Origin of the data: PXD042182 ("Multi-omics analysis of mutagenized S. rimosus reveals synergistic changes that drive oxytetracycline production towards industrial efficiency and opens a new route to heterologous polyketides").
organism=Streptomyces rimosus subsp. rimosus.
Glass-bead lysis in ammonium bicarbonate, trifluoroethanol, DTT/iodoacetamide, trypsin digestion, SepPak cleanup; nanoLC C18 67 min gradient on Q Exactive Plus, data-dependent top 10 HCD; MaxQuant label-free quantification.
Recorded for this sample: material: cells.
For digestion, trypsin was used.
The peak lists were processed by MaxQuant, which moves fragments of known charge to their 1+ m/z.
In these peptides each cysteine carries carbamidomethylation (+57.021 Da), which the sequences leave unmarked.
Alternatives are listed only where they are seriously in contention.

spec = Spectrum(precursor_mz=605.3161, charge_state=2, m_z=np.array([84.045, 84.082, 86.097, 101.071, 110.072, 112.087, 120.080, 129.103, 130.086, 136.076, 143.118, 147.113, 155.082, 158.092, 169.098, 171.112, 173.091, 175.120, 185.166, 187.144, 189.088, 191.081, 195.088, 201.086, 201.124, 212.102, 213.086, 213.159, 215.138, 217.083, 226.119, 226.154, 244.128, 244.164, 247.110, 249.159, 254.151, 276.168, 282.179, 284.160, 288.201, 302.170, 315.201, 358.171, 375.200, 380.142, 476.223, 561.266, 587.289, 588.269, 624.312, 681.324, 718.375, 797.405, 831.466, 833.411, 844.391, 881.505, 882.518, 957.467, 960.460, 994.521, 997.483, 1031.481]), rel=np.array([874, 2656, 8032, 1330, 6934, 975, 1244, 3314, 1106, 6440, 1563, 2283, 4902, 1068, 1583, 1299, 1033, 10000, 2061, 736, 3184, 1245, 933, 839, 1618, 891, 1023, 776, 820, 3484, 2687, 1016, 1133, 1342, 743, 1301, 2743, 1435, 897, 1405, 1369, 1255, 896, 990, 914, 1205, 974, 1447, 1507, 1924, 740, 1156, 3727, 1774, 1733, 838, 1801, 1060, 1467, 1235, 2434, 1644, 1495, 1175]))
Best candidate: VISFTGSTNAGR - weak, 45%
Identified fragments:
175.120	y1
997.483	y10
213.159	b2
158.092	y1-17
587.289	y6-18
588.269	y6-17
282.179	b3-18
960.460	b10-18
185.166	a2
86.097	imm(L/I)
112.087	imm(R-17)
120.080	imm(F)